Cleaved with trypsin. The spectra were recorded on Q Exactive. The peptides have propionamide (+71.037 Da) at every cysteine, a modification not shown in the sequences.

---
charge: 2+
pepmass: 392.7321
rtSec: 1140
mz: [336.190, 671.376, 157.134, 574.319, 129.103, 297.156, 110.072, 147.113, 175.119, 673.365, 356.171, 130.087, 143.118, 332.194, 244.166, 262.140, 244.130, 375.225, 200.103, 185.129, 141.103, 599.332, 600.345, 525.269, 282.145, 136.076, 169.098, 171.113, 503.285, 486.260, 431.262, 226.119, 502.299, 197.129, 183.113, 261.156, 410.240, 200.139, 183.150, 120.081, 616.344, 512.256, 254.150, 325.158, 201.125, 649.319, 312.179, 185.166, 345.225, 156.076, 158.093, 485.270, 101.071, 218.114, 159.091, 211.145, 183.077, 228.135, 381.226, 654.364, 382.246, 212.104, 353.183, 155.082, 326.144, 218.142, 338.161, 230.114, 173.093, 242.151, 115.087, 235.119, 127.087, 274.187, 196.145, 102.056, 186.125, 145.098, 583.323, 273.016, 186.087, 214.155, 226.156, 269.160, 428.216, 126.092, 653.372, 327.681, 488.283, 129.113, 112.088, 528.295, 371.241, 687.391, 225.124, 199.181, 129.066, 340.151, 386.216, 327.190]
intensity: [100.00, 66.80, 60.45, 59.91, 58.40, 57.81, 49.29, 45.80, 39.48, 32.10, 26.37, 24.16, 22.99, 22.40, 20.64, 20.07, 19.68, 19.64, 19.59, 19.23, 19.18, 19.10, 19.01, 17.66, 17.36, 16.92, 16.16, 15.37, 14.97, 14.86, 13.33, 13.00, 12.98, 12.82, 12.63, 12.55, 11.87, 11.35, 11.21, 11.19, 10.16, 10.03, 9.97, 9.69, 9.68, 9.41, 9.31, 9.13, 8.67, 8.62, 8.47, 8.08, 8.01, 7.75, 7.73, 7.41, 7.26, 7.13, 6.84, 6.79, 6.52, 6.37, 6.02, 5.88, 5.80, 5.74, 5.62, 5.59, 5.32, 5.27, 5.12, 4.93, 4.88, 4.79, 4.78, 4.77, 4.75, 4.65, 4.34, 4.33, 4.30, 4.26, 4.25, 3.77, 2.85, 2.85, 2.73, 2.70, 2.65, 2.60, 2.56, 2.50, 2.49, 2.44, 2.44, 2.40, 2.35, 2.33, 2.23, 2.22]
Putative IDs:
- LPAQIDK (99%)
PTMs: none; Precursor mass error: +0.8 ppm; Matched intensity: 41%; Backbone bonds with an ion: 6 of 6; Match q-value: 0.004; Residues whose order the peaks leave open: none
Fragment annotation: 336.190 (y6²⁺) | 671.376 (y6) | 574.319 (y5) | 129.103 (y1-H2O) | 297.156 (int. PAQ) | 147.113 (y1) | 130.087 (y1-NH3) | 262.140 (y2) | 244.130 (y2-H2O) | 375.225 (y3) | 525.269 (int. PAQID) | 503.285 (y4) | 486.260 (y4-NH3) | 410.240 (b4) | 183.150 (a2) | 485.270 (y4-H2O) | 101.071 (imm Q) | 211.145 (b2) | 382.246 (a4) | 653.372 (y6-H2O) | 327.681 (y6-NH3²⁺) | 327.190 (y6-H2O²⁺)
Apparently also in the isolation window: LGGAEIAR [z=2] - 171.113 (b2) | 175.119 (y1) | 228.135 (b3) | 428.216 (b5) | 488.283 (y4) | 616.344 (y6) | 673.365 (y7)